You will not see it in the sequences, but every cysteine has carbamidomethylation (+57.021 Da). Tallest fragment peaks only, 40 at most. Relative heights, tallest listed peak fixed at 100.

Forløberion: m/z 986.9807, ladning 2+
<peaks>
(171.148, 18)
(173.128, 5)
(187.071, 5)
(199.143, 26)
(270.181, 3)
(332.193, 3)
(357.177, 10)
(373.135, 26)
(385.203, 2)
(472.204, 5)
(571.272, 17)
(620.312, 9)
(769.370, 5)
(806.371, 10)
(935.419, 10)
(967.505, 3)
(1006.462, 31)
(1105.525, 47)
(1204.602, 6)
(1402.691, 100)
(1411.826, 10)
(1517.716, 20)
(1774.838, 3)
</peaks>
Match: VVADADPTVVAEADASWTR
Reliability: 0.99
Theoretical neutral mass: 1971.9538 Da
Share of listed intensity explained: 93%
Bonds covered: 11 of 18
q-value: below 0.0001
Residues the ladder does not order: P7-T8, A13-D14, A15-R19
Fragment matches: y5 620.31; y7 806.37; y8 935.42; y9 1006.46; y10 1105.53; y11 1204.60; y13 1402.69; y14 1517.72; b2 199.14; b3 270.18; b4 385.20; b6 571.27; b8 769.37; b10 967.51; a2 171.15; internal AD 187.07; internal VADA 357.18; internal ADAD 373.14

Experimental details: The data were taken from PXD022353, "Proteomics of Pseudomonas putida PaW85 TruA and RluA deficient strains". The biological material was derived from Pseudomonas putida KT2440. The sample: strain: PaW85 (KT2440 isogenic); material: whole cells; genotype: wild type; medium: M9 glucose + casamino acids; time: mid-log phase. Digestion of the proteins employed trypsin. Acquisition was done on LTQ Orbitrap XL.